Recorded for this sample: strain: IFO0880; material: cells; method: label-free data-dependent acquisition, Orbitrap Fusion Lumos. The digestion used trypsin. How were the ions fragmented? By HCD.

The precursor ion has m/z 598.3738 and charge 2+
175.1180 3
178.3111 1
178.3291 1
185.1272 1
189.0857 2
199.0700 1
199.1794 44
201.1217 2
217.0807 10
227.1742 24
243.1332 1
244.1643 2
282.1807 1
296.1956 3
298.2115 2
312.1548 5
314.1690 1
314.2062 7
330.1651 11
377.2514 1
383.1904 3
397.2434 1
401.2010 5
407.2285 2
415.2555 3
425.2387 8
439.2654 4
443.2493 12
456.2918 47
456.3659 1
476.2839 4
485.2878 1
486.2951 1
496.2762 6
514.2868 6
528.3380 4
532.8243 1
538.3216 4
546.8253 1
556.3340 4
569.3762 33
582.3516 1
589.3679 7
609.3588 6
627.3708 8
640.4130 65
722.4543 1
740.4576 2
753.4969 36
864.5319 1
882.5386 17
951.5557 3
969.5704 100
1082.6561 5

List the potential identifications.
LLSELALPALR
Confidence: confident, 99%
Other contenders: none found

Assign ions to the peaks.
y1 175.1180; int(LA) 185.1272; int(SE-CO) 189.0857; int(SE-H2O) 199.0700; a2 199.1794; int(LS) 201.1217; int(SE) 217.0807; b2 227.1742; int(EL) 243.1332; int(ALP) 282.1807; b3-H2O 296.1956; int(LAL) 298.2115; int(LSE-H2O) 312.1548; int(ELA) 314.1690; b3 314.2062; int(LSE) 330.1651; y7++ 377.2514; int(SELA) 401.2010; a4 415.2555; b4-H2O 425.2387; y4-NH3 439.2654; b4 443.2493; y4 456.2918; y9-H2O++ 476.2839; y9++ 485.2878; a5 528.3380; y10-H2O++ 532.8243; b5-H2O 538.3216; b5 556.3340; y5 569.3762; p-H2O++ 589.3679; b6-H2O 609.3588; b6 627.3708; y6 640.4130; b7 740.4576; y7 753.4969; y8-H2O 864.5319; y8 882.5386; y9-H2O 951.5557; y9 969.5704; y10 1082.6561

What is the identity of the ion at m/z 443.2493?
mz=443.2493; ion=b4; description=the first 4 residues (LLSE), charge 1+

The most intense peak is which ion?
The ion observed at m/z 969.5704 is y9. It represents the last 9 residues (SELALPALR), charge 1+.

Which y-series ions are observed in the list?
y1, y4, y5, y6, y7, y8, y9 and y10.

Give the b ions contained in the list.
b2, b3, b4, b5, b6 and b7.